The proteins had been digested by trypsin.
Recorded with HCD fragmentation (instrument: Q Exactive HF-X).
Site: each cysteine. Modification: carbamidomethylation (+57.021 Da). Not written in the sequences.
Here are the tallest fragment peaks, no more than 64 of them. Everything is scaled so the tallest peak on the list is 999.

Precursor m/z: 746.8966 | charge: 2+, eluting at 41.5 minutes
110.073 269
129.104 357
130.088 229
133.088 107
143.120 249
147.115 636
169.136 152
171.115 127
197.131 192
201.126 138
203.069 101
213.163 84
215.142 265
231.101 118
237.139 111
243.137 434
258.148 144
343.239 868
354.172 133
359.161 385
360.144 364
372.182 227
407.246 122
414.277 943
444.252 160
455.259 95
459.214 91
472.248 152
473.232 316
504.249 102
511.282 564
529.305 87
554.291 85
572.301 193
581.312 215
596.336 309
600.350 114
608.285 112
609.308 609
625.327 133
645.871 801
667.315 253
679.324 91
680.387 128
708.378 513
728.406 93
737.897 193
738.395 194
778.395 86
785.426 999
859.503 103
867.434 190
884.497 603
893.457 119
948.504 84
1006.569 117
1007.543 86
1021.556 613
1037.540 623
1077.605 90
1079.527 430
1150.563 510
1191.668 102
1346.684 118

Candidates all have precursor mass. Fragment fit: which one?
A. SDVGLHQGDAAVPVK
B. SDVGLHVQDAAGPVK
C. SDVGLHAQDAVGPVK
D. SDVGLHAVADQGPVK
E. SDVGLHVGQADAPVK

Best fit: E

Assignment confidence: highly likely, 90%
Marked peaks:
* 147.115 = y1
* 343.239 = y3
* 414.277 = y4
* 529.305 = y5
* 600.350 = y6
* 728.406 = y7
* 785.426 = y8
* 884.497 = y9
* 1021.556 = y10
* 511.282 = y10^2+
* 1191.668 = y12
* 596.336 = y12^2+
* 645.871 = y13^2+
* 203.069 = b2
* 359.161 = b4
* 472.248 = b5
* 609.308 = b6
* 708.378 = b7
* 893.457 = b9
* 1079.527 = b11
* 1150.563 = b12
* 1346.684 = b14
* 129.104 = y1-H2O
* 130.088 = y1-NH3
* 444.252 = a5
* 581.312 = a6
* 737.897 = parent-H2O^2+
* 738.395 = parent-NH3^2+
* 143.120 = int(GL-CO)
* 169.136 = int(PV-CO)
* 171.115 = int(GL)
* 197.131 = int(PV)
* 237.139 = int(HV)
* 407.246 = int(VGLH)
* 110.073 = immonium H